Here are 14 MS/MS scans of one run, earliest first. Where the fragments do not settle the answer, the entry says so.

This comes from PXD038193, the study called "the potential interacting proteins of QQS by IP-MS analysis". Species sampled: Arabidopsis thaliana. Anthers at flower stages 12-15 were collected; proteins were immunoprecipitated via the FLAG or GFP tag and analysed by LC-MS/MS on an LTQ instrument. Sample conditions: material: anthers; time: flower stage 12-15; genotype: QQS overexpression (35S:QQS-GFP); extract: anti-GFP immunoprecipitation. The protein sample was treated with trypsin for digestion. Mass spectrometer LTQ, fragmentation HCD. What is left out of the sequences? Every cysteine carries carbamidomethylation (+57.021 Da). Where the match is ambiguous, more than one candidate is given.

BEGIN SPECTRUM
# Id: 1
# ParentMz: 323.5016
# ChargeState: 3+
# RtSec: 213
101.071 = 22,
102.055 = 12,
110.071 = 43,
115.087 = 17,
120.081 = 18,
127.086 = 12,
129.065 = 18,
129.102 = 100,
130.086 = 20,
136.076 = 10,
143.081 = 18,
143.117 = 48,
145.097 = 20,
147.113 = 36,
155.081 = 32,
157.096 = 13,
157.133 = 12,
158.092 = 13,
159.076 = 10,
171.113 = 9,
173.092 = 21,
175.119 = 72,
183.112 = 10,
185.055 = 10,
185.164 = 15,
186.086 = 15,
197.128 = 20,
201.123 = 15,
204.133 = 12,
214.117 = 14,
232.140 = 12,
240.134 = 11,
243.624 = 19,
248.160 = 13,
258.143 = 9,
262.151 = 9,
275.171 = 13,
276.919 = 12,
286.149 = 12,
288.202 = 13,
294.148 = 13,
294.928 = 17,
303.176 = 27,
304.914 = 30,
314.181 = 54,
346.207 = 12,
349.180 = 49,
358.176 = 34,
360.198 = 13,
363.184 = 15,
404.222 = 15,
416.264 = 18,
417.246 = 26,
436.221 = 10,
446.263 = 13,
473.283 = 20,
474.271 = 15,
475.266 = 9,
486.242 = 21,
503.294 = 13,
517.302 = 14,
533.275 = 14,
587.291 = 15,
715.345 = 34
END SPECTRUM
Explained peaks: 175.119 = y1 +R, 262.151 = y2 +S, 349.180 = y3 +S, 486.242 = y4 +H, 243.624 = y4(2+), 587.291 = y5 +T, 294.148 = y5(2+), 715.345 = y7 +GA, 358.176 = y7(2+), 436.221 = y9(2+) +GV, 155.081 = b2 +PG, 158.092 = y1-17, 127.086 = a2, 214.117 = internal-GVG, 110.071 = imm. H
Assignment: PGVGATHSSR
How sure: almost certain, 99%
Monoisotopic mass: 967.4835 Da | Observed mass: 967.483 Da

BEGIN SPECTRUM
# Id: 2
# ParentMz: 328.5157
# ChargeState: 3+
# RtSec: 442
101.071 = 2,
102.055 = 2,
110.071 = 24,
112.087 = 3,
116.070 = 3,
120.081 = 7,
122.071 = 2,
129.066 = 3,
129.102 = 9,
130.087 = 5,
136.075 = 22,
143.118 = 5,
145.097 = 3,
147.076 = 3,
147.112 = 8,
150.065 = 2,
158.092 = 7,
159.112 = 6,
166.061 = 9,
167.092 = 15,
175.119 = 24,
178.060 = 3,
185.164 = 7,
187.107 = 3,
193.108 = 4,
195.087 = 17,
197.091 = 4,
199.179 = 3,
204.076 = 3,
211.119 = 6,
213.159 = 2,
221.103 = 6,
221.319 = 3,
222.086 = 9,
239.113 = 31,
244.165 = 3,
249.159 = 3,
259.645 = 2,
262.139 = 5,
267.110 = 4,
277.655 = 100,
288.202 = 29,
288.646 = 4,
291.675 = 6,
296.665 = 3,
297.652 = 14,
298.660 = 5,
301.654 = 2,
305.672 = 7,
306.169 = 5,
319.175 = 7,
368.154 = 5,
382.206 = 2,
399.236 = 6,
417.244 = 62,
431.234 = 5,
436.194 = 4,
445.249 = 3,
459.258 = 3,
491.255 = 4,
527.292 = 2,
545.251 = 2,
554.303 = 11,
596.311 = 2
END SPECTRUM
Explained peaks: 147.112 = y1 +K, 244.165 = y2 +P, 459.258 = y4 +SQ, 596.311 = y5 +H, 298.660 = y5(2+), 129.102 = y1-18, 130.087 = y1-17, 147.076 = a2, 101.071 = imm. Q, 110.071 = imm. H
Assignment: SSVLHSQPK at M+1
How sure: less likely, 35%
Observed mass: 982.525 Da (M+1 peak)

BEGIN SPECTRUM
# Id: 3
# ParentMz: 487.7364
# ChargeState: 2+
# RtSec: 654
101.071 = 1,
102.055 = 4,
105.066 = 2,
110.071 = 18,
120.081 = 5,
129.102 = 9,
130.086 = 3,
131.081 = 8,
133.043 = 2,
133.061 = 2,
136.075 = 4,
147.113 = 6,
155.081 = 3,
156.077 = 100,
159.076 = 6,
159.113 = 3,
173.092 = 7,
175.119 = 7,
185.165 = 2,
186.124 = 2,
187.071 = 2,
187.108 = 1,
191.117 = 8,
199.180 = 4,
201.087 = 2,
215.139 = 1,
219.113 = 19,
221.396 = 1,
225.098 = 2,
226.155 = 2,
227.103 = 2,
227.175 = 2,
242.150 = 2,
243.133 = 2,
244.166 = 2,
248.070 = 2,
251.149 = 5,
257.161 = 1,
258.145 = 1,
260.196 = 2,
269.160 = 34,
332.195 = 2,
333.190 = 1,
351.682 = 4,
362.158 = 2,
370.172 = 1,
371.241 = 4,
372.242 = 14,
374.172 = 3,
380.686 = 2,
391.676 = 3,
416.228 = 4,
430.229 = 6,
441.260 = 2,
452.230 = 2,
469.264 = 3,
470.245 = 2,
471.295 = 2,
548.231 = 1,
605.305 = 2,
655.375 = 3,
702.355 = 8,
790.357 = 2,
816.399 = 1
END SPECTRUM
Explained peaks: 147.113 = y1 +K, 333.190 = y2 +W, 605.305 = y5 +SAN, 702.355 = y6 +P, 351.682 = y6(2+), 816.399 = y7 +N, 159.076 = b2 +SA, 370.172 = b4 +NP, 129.102 = y1-18, 130.086 = y1-17, 131.081 = a2
Assignment: SANPSANWK
How sure: more likely than not, 75%
Observed mass: 973.458 Da

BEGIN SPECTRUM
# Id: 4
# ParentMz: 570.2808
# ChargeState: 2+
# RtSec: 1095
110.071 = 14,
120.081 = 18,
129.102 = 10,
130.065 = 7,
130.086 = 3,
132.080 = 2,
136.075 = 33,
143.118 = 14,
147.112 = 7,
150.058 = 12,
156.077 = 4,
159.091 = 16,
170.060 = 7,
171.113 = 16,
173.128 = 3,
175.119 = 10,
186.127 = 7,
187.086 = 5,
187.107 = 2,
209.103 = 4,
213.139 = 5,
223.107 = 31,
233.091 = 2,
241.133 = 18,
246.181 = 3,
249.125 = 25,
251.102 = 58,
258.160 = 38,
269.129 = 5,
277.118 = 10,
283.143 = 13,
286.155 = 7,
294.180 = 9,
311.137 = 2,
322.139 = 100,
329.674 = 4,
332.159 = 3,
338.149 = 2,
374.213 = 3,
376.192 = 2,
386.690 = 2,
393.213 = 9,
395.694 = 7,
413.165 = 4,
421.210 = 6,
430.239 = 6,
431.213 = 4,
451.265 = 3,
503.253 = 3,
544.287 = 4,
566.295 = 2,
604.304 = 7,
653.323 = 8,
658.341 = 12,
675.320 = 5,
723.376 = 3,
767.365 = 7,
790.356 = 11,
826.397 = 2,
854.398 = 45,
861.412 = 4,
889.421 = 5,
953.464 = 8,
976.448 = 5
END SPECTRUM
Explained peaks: 175.119 = y1 +R, 374.213 = y3 +QA, 503.253 = y4 +E, 604.304 = y5 +T, 767.365 = y6 +Y, 854.398 = y7 +S, 953.464 = y8 +V, 286.155 = b2 +WV, 258.160 = a2, 136.075 = imm. Y, 159.091 = imm. W
Assignment: WVSYTEQAR
How sure: almost certain, 99%
Monoisotopic mass: 1138.5407 Da | Observed mass: 1138.547 Da

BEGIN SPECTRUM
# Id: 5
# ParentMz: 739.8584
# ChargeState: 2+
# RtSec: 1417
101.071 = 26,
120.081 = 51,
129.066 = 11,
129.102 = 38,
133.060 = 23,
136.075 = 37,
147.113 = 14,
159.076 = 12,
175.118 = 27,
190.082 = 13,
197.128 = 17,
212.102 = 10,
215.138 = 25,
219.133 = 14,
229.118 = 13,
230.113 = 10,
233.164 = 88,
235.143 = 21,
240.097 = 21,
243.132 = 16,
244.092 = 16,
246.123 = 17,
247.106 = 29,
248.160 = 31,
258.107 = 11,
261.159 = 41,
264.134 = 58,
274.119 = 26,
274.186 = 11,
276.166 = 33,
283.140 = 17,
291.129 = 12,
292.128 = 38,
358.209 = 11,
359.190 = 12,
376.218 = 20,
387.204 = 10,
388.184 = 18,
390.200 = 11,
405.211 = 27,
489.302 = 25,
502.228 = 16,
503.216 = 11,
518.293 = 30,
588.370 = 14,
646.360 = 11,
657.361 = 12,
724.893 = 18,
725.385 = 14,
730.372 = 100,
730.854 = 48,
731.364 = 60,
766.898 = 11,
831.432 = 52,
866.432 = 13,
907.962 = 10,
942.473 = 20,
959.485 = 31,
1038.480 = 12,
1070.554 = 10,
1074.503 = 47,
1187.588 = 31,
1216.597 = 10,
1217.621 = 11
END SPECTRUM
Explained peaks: 175.118 = y1 +R, 276.166 = y2 +T, 518.293 = y4 +IE, 730.372 = y6 +PD, 959.485 = y8 +QT, 1187.588 = y10 +ID, 292.128 = b2 +QY, 405.211 = b3 +I, 1074.503 = b9, 274.119 = b2-18, 387.204 = b3-18, 388.184 = b3-17, 502.228 = b4-18, 503.216 = b4-17, 101.071 = a1, 264.134 = a2, 730.854 = p-18(2+), 212.102 = internal-QT-18, 215.138 = internal-IE-28, 229.118 = internal-ID, 230.113 = internal-QT, 243.132 = internal-IE, 244.092 = internal-DQ, 136.075 = imm. Y
Assignment: QYIDQTPDIETR
How sure: almost certain, 99%
Monoisotopic mass: 1477.7049 Da | Observed mass: 1477.702 Da

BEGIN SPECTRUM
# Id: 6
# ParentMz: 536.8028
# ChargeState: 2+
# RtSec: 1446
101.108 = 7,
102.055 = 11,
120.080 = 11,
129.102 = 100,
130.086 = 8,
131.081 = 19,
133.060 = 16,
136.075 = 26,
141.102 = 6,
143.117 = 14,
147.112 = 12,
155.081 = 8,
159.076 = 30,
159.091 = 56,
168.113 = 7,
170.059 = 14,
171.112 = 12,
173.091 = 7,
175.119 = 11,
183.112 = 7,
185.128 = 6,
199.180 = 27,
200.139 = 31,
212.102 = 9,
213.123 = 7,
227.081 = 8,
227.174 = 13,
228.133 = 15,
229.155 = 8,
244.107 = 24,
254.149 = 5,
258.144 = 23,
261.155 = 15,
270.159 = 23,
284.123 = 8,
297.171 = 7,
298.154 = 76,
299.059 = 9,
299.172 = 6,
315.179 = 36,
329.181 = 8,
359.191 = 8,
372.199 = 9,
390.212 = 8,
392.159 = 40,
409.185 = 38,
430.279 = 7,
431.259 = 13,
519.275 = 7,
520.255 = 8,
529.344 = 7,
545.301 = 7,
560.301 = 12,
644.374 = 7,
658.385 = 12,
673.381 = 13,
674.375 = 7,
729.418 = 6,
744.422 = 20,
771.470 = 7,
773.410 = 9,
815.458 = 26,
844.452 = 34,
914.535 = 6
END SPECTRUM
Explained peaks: 147.112 = y1 +K, 261.155 = y2 +N, 431.259 = y4 +GI, 560.301 = y5 +E, 673.381 = y6 +I, 744.422 = y7 +A, 815.458 = y8 +A, 914.535 = y9 +V, 159.076 = b2 +SA, 258.144 = b3 +V, 329.181 = b4 +A, 129.102 = y1-18, 130.086 = y1-17, 131.081 = a2, 101.108 = imm. K, 102.055 = imm. E
Assignment: SAVAAIEGINK
How sure: almost certain, 99%
Monoisotopic mass: 1071.5924 Da | Observed mass: 1071.591 Da

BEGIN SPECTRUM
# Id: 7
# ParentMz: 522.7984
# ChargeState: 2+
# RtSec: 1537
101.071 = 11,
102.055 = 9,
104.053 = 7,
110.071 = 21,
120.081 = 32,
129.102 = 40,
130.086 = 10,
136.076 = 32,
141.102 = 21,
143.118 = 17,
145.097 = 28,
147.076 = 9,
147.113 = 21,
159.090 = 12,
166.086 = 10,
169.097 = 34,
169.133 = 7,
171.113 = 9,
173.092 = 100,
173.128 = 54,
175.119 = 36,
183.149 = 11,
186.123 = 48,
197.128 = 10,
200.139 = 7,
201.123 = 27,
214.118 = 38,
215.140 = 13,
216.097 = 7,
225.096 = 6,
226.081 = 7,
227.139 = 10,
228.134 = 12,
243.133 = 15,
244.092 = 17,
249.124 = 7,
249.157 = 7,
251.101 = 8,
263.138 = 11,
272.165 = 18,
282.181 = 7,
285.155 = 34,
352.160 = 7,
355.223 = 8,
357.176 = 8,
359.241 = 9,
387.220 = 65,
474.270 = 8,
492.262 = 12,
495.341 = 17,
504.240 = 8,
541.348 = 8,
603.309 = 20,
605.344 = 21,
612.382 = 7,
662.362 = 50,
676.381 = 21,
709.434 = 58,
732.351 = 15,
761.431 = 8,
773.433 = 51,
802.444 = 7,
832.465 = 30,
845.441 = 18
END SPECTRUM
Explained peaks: 175.119 = y1 +R, 492.262 = y4 +VM(ox)A, 605.344 = y5 +L, 676.381 = y6 +A, 773.433 = y7 +P, 387.220 = y7(2+), 173.092 = b2 +TA, 541.348 = y5-64, 612.382 = y6-64, 709.434 = y7-64, 355.223 = y7-64(2+), 145.097 = a2, 282.181 = internal-PAL, 104.053 = imm. M
Assignment: TAVPALVM(ox)AR
How sure: almost certain, 99%
Monoisotopic mass: 1043.5798 Da | Observed mass: 1043.582 Da

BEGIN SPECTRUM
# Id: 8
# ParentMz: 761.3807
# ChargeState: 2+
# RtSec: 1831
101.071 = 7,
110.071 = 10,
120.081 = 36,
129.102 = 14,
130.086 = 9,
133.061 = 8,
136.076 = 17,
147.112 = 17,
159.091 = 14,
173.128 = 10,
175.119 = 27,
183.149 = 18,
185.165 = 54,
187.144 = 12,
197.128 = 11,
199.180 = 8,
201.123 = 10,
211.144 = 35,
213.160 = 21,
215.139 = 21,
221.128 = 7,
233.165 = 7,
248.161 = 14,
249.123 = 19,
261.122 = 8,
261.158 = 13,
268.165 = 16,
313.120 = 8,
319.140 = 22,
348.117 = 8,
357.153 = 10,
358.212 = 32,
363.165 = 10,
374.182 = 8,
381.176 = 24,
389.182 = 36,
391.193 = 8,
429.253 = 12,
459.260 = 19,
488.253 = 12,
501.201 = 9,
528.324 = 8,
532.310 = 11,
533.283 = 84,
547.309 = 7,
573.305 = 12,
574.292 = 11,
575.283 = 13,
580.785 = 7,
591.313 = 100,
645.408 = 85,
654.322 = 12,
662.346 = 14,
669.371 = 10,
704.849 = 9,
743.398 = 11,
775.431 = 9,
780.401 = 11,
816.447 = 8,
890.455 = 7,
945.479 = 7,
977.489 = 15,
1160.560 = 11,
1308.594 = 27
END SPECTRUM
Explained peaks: 147.112 = y1 +K, 248.161 = y2 +T, 532.310 = y5 +GNI, 669.371 = y6 +H, 816.447 = y7 +F, 945.479 = y8 +E, 1160.560 = y10 +SQ, 580.785 = y10(2+), 654.322 = y11(2+) +F, 704.849 = y12(2+) +T, 215.139 = b2 +LT, 129.102 = y1-18, 130.086 = y1-17, 197.128 = b2-18, 187.144 = a2, 101.071 = imm. Q, 110.071 = imm. H, 120.081 = imm. F
Assignment: LTFSQEFHGNITK
How sure: highly likely, 90%
Monoisotopic mass: 1520.7623 Da | Observed mass: 1520.747 Da

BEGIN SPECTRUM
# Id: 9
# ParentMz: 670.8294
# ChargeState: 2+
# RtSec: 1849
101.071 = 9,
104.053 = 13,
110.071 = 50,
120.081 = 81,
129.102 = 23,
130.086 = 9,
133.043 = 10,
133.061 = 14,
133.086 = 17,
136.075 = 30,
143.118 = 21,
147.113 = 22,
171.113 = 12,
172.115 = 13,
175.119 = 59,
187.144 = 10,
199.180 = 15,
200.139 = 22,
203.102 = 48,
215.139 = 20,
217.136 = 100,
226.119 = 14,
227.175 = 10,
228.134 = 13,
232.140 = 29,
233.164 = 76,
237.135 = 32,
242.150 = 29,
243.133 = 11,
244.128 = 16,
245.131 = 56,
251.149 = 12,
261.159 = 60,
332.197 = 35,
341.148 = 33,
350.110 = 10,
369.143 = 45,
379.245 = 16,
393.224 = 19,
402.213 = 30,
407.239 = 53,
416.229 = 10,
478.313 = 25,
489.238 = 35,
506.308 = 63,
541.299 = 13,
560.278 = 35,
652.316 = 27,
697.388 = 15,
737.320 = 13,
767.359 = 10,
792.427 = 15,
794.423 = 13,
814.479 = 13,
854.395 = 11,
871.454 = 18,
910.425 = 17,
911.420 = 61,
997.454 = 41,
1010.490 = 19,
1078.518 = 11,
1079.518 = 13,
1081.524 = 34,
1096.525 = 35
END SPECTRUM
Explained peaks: 175.119 = y1 +R, 910.425 = y8, 997.454 = y9 +S, 1096.525 = y10 +V, 245.131 = b2 +MI, 1078.518 = y10-18, 217.136 = a2, 226.119 = internal-VSG-18, 244.128 = internal-VSG, 104.053 = imm. M, 120.081 = imm. F, 1079.518 = y10-18 isotope
Assignment: MIVSGSFDETVR
How sure: more likely than not, 80%
Observed mass: 1339.644 Da

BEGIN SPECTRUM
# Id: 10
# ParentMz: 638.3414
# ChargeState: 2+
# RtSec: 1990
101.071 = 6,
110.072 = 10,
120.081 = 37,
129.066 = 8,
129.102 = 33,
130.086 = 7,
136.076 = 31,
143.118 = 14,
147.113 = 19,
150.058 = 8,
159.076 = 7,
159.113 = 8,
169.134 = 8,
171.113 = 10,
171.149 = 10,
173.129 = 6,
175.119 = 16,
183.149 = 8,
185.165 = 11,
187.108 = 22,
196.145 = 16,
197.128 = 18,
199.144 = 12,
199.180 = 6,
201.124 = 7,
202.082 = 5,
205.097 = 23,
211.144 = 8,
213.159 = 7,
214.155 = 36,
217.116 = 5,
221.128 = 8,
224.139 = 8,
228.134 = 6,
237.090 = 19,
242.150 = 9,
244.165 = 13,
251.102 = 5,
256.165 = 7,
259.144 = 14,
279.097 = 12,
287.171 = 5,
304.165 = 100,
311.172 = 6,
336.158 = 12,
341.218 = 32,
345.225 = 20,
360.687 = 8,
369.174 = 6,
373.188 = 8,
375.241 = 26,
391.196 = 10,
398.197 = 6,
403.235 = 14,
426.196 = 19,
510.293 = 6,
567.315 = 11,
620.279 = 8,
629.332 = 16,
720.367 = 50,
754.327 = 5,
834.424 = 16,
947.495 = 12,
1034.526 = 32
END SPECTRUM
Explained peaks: 175.119 = y1 +R, 345.225 = y3 +IG, 720.367 = y6 +PYD, 360.687 = y6(2+), 947.495 = y9 +GGI, 1034.526 = y10 +S, 242.150 = b2 +QI, 224.139 = b2-18, 311.172 = b3-18, 369.174 = b4-17, 426.196 = b5-17, 101.071 = a1, 214.155 = a2, 629.332 = p-18(2+), 202.082 = internal-SGG, 228.134 = internal-GGI, 136.076 = imm. Y
Assignment: QISGGIPYDIGR
How sure: more likely than not, 75%
Observed mass: 1274.668 Da

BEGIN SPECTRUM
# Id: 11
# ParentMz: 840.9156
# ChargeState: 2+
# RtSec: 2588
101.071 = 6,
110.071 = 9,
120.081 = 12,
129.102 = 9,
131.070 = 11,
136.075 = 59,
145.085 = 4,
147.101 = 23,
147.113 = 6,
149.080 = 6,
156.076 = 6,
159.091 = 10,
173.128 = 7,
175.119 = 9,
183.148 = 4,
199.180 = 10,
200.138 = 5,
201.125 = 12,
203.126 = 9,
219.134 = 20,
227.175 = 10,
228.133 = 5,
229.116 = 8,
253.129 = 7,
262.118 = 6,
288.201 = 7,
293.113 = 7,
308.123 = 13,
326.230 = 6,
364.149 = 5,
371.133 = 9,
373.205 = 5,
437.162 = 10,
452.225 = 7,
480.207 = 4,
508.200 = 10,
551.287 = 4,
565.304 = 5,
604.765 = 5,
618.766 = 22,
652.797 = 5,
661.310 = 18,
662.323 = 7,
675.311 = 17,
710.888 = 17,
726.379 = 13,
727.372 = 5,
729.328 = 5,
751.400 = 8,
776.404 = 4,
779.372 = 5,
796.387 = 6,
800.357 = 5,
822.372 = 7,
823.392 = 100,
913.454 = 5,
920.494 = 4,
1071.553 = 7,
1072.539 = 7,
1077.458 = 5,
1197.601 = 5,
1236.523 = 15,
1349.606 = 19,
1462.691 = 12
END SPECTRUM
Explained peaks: 219.134 = y2 +LS, 308.123 = b3 +SGY, 437.162 = b4 +E, 508.200 = b5 +A, 1236.523 = b11, 618.766 = b11(2+), 1349.606 = b12 +L, 675.311 = b12(2+), 1462.691 = b13 +L, 201.125 = y2-18, 480.207 = a5, 364.149 = internal-YEA, 452.225 = internal-QVSH, 101.071 = imm. Q, 110.071 = imm. H, 136.075 = imm. Y
Assignment: SGYEAYQVSHNLLLS
How sure: more likely than not, 80%
Observed mass: 1679.817 Da

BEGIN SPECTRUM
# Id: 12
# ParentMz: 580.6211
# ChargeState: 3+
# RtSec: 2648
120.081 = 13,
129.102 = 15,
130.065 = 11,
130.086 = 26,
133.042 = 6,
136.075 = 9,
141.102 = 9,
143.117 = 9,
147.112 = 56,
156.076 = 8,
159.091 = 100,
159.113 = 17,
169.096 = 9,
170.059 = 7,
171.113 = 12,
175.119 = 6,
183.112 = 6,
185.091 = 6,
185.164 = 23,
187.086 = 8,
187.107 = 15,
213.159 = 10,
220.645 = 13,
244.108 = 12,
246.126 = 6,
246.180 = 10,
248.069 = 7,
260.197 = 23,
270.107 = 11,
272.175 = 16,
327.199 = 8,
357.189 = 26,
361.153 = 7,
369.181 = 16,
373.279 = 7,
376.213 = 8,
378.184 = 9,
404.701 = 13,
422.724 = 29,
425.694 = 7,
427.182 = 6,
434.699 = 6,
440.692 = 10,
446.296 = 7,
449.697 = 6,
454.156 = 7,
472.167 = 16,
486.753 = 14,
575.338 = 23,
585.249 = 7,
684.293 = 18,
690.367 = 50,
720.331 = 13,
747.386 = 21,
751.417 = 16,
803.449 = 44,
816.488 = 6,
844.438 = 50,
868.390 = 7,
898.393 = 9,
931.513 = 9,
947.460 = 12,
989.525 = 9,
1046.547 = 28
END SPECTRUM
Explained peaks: 147.112 = y1 +K, 260.197 = y2 +I, 373.279 = y3 +I, 575.338 = y5 +SD, 690.367 = y6 +D, 747.386 = y7 +G, 844.438 = y8 +P, 422.724 = y8(2+), 187.107 = b2 +VS, 129.102 = y1-18, 130.086 = y1-17, 169.096 = b2-18, 159.113 = a2, 270.107 = internal-PGD, 361.153 = internal-SCL, 472.167 = internal-PGDSD, 585.249 = internal-PGDSDI, 133.042 = imm. C(cam)
Assignment: VSCLSIVDPGDSDIIK + a sodium ion in place of a proton (+21.982 Da) (site open)
How sure: highly likely, 90%
Observed mass: 1738.841 Da

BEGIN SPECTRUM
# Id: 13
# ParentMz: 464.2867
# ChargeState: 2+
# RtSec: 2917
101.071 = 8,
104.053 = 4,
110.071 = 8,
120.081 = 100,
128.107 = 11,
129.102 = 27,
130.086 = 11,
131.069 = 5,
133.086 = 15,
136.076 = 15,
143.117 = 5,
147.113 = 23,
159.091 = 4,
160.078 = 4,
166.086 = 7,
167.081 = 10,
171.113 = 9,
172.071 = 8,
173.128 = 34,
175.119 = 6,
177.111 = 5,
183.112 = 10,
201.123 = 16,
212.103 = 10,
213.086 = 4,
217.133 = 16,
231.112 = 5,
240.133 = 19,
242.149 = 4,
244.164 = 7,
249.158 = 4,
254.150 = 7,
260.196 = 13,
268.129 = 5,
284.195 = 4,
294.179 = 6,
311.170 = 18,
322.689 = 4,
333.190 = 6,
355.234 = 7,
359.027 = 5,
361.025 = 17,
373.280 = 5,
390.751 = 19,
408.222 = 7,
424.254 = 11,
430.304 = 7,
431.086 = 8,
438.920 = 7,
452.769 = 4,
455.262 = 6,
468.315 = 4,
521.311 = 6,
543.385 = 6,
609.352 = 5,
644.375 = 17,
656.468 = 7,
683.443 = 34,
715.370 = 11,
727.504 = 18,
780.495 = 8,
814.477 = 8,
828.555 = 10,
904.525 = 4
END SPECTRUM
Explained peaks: 147.113 = y1 +K, 333.190 = y2 +W, 644.375 = y5 +PTL, 322.689 = y5(2+), 814.477 = y7 +GL, 171.113 = b2 +IG, 284.195 = b3 +L, 129.102 = y1-18, 130.086 = y1-17, 143.117 = a2, 159.091 = imm. W
Assignment: IGLPTLWK
How sure: more likely than not, 65%
Observed mass: 926.559 Da

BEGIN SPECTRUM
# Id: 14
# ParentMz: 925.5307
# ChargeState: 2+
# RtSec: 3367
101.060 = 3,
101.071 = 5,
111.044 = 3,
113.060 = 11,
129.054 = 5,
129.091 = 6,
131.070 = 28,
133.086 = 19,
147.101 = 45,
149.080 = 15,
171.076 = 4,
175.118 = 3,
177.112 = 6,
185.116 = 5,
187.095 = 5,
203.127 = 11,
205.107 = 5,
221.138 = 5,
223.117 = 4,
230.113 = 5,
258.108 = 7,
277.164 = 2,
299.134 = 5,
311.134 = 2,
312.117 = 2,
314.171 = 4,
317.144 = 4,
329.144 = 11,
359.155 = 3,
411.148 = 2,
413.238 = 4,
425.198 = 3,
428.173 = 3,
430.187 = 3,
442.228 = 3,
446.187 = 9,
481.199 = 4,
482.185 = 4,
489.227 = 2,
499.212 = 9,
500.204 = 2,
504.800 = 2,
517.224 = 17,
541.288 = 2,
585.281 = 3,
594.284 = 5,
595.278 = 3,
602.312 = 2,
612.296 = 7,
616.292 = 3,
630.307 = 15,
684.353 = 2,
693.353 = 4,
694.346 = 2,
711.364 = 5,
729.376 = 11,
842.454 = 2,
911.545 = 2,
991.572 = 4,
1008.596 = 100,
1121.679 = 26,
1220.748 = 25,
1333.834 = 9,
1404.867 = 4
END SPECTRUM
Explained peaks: 175.118 = y1 +R, 911.545 = y8, 1008.596 = y9 +P, 504.800 = y9(2+), 1121.679 = y10 +L, 1220.748 = y11 +V, 1333.834 = y12 +I, 1404.867 = y13 +A, 317.144 = b3 +STQ, 446.187 = b4 +E, 517.224 = b5 +A, 630.307 = b6 +I, 729.376 = b7 +V, 842.454 = b8 +L, 991.572 = y9-17, 171.076 = b2-18, 299.134 = b3-18, 428.173 = b4-18, 499.212 = b5-18, 612.296 = b6-18, 711.364 = b7-18, 489.227 = a5, 602.312 = a6, 230.113 = internal-TQ, 258.108 = internal-QE, 311.134 = internal-QEA-18, 314.171 = internal-EAI, 329.144 = internal-QEA, 359.155 = internal-TQE, 413.238 = internal-EAIV, 442.228 = internal-QEAI, 101.071 = imm. Q
Assignment: STQEAIVLPPWVALAVR
How sure: almost certain, 99%
Monoisotopic mass: 1849.0462 Da | Observed mass: 1849.047 Da